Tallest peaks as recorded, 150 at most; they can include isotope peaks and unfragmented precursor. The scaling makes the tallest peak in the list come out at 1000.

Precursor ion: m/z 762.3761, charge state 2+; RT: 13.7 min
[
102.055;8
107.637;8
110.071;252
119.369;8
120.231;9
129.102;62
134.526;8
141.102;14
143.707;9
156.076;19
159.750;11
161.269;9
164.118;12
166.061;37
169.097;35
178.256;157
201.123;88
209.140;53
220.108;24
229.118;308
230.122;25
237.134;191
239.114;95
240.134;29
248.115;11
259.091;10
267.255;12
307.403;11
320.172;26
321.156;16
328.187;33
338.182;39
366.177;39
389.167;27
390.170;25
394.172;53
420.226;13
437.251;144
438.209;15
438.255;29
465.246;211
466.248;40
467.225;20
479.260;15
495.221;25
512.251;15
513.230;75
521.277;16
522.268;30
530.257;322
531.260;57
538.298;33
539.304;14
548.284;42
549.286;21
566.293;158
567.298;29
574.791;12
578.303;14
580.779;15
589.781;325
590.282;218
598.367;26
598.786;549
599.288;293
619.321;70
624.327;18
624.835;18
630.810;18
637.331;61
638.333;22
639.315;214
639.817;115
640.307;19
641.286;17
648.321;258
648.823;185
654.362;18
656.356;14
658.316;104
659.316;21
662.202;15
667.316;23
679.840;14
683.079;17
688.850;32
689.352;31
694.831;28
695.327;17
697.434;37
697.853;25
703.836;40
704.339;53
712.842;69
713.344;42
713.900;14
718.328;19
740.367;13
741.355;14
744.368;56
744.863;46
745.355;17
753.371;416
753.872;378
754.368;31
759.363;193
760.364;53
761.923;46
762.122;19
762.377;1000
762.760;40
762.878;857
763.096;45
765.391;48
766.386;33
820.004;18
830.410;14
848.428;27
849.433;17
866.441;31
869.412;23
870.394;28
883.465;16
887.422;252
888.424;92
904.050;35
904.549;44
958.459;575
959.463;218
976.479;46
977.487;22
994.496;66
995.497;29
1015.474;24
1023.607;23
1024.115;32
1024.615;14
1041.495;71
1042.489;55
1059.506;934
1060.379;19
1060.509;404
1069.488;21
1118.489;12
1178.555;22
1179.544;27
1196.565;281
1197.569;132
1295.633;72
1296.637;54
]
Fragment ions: 530.257 y4 | 658.316 y5 +Q | 759.363 y6 +T | 887.422 y7 +Q | 958.459 y8 +A | 1059.506 y9 +T | 1196.565 y10 +H | 598.786 y10^2+ | 1295.633 y11 +V | 648.321 y11^2+ | 712.842 y12^2+ +E | 229.118 b2 +VE | 328.187 b3 +V | 465.246 b4 +H | 566.293 b5 +T | 637.331 b6 +A | 765.391 b7 +Q | 866.441 b8 +T | 994.496 b9 +Q | 624.327 b11^2+ +PR | 688.850 b12^2+ +E | 259.091 y2-H2O | 512.251 y4-H2O | 513.230 y4-NH3 | 640.307 y5-H2O | 641.286 y5-NH3 | 741.355 y6-H2O | 869.412 y7-H2O | 870.394 y7-NH3 | 1041.495 y9-H2O | 1178.555 y10-H2O | 1179.544 y10-NH3 | 589.781 y10-H2O^2+ | 639.315 y11-H2O^2+ | 703.836 y12-H2O^2+ | 548.284 b5-H2O | 619.321 b6-H2O | 848.428 b8-H2O | 976.479 b9-H2O | 679.840 b12-H2O^2+ | 201.123 a2 | 437.251 a4 | 538.298 a5 | 753.371 prec-H2O^2+ | 762.377 prec^2+ | 209.140 int VH-CO | 237.134 int VH | 239.114 int HT | 320.172 int VHT-H2O | 338.182 int VHT | 366.177 int EVH | 438.209 int HTAQ | 467.225 int EVHT | 102.055 Imm-E | 110.071 Imm-H | 230.122 b2 isotope | 438.255 a4 isotope | 466.248 b4 isotope | 531.260 y4 isotope | 539.304 a5 isotope | 549.286 b5-H2O isotope | 567.298 b5 isotope | 590.282 y10-H2O^2+ isotope | 599.288 y10^2+ isotope | 638.333 b6 isotope | 639.817 y11-H2O^2+ isotope | 648.823 y11^2+ isotope | 659.316 y5 isotope | 689.352 b12^2+ isotope | 704.339 y12-H2O^2+ isotope | 713.344 y12^2+ isotope | 753.872 prec-H2O^2+ isotope | 754.368 prec-H2O^2+ 2nd isotope | 760.364 y6 isotope | 762.878 prec^2+ isotope | 849.433 b8-H2O isotope | 888.424 y7 isotope | 959.463 y8 isotope | 977.487 b9-H2O isotope | 995.497 b9 isotope | 1042.489 y9-H2O isotope | 1060.509 y9 isotope | 1197.569 y10 isotope | 1296.637 y11 isotope
Proposed sequence: VEVHTAQTQPREE (confidence 0.99)
Monoisotopic mass: 1522.7376 Da | Intensity explained: 88% | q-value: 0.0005 | Peptide ends: one end was not made by the enzyme | Stretches of unproven order: P10-R11

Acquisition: Material from Homo sapiens was analysed. Recorded for this sample: material: cell lysate affinity pull-down; extract: anti-HA pull-down. Proteins were subjected to digestion with Glu-C. Which instrument and fragmentation? Orbitrap Fusion Lumos and HCD.